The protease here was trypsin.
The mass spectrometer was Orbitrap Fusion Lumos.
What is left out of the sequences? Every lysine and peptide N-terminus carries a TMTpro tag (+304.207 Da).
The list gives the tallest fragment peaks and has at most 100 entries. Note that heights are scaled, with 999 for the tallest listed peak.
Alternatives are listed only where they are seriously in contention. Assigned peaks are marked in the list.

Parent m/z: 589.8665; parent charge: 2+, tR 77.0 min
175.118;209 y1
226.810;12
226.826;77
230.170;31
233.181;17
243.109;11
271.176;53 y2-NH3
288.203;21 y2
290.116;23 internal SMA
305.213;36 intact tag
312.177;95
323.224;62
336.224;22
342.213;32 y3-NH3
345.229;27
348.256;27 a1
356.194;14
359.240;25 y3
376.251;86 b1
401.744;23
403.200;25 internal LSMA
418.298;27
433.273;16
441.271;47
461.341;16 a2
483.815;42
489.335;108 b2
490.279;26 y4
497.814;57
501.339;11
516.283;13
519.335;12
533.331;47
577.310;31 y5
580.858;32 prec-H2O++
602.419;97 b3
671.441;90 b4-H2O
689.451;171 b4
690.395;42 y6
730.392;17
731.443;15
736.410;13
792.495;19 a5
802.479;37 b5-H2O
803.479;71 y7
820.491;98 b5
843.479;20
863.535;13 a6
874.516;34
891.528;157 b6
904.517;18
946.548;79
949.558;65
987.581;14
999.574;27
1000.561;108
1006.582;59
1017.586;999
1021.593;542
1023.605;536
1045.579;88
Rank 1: ALLSMAIR [99%]
Elemental formula: C46[13C]7H96N12[15N]2O13S
Precursor error: +0.6 ppm
Explained intensity: 32%
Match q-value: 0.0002
Neutral mass: 1177.718 Da